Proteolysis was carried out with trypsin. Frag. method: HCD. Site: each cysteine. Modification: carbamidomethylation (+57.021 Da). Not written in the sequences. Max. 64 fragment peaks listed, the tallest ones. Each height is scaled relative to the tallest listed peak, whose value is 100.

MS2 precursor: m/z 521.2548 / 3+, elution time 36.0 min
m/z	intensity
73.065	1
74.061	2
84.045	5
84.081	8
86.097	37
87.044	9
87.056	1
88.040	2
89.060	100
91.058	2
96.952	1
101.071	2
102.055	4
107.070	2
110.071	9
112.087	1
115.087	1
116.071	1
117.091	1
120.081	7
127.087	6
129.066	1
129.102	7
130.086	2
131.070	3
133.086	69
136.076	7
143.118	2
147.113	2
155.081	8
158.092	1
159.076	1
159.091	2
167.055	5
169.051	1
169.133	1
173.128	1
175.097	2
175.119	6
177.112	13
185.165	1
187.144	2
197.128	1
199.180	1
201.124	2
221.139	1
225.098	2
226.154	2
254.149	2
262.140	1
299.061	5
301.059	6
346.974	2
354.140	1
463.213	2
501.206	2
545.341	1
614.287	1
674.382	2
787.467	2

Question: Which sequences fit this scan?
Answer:
#1 HSEFILDSGLSNDK - 99%

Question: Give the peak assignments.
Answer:
ion	m/z
y1++	74.061
imm(E-H2O)	84.045
imm(K-NH3)	84.081
imm(L/I)	86.097
imm(N)	87.056
imm(D)	88.040
imm(E)	102.055
imm(H)	110.071
imm(F)	120.081
y1-H2O	129.102
y1-NH3	130.086
y1	147.113
b2	225.098
y2	262.140
b3	354.140
y4	463.213
b4	501.206
b5	614.287